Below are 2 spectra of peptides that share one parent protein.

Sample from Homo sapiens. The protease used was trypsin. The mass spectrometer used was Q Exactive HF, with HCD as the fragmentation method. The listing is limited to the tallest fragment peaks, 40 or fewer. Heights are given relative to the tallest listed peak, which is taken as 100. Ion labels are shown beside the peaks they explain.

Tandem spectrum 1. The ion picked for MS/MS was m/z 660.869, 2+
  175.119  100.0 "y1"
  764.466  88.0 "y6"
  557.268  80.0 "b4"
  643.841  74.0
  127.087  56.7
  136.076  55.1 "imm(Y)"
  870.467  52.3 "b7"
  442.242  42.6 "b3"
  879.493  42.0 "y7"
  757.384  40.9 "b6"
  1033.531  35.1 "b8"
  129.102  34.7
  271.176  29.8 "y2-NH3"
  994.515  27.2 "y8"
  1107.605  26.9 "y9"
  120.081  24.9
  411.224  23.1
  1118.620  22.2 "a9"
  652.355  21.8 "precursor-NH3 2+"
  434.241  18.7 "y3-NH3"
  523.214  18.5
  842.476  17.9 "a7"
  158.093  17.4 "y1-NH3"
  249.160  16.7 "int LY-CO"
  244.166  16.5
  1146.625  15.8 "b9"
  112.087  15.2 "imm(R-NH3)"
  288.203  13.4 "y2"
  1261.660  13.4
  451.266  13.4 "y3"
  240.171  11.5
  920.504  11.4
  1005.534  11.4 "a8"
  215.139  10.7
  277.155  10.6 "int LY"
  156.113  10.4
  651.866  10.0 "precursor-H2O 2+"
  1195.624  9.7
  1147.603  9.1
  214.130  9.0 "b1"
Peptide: [+57.0215]-RLDDSLLYLR, 85%

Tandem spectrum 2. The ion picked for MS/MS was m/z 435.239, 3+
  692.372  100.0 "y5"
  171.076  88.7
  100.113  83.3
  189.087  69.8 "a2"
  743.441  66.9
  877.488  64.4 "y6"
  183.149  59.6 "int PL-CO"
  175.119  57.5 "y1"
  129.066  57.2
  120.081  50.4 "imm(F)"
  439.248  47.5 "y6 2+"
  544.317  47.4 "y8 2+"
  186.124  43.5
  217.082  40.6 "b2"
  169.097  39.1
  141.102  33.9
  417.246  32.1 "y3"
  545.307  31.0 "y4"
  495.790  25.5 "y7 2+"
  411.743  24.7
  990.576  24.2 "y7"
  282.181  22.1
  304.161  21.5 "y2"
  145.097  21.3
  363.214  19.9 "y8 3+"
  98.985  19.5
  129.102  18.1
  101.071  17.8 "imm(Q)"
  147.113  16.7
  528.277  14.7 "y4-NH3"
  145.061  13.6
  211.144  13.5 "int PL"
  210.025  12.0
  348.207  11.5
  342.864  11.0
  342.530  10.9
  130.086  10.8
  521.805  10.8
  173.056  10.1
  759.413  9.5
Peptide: TDPLK[+57.0215]FQIER, 90%

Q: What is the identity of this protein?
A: Large ribosomal subunit protein bL19m (MRPL19, P49406).

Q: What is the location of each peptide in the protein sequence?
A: TDPLKFQIER (87-96), RLDDSLLYLR (182-191).

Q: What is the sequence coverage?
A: 20 of 292 residues covered (7%).